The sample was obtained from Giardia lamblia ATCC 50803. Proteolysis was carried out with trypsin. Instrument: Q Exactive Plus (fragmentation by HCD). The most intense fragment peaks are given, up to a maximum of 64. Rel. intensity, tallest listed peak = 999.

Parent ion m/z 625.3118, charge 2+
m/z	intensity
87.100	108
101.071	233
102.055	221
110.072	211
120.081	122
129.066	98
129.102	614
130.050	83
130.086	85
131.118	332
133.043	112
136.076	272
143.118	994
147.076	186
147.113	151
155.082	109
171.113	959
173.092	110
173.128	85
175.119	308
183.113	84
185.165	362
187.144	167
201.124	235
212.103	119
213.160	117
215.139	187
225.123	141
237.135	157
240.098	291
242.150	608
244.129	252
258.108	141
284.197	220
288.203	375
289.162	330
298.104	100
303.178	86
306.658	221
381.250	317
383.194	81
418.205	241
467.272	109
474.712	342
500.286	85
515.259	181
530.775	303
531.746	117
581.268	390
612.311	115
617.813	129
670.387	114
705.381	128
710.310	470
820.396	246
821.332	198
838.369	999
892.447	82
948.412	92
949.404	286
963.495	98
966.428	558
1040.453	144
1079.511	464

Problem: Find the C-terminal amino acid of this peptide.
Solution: Arginine (R)

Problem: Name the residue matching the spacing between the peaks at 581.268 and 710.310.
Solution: Observed 129.042, residue mass 129.043, matched to glutamate (E).

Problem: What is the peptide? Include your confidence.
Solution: AVLQQEYENR 99%

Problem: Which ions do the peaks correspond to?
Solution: 101.071 = imm(Q), 102.055 = imm(E), 136.076 = imm(Y), 143.118 = a2, 171.113 = b2, 175.119 = y1, 185.165 = internal VL-CO, 213.160 = internal VL, 240.098 = internal QE-H2O, 242.150 = internal LQ, 258.108 = internal QE, 284.197 = b3, 289.162 = y2, 418.205 = y3, 474.712 = y7-H2O 2+, 531.746 = y8-NH3 2+, 581.268 = y4, 710.310 = y5, 838.369 = y6, 948.412 = y7-H2O, 949.404 = y7-NH3, 966.428 = y7, 1079.511 = y8

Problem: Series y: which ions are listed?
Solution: y1, y2, y3, y4, y5, y6, y7 and y8.

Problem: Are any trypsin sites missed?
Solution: No missed cleavages.

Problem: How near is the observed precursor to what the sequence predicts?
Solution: The m/z calculates to 625.3122, so the error is -0.7 ppm.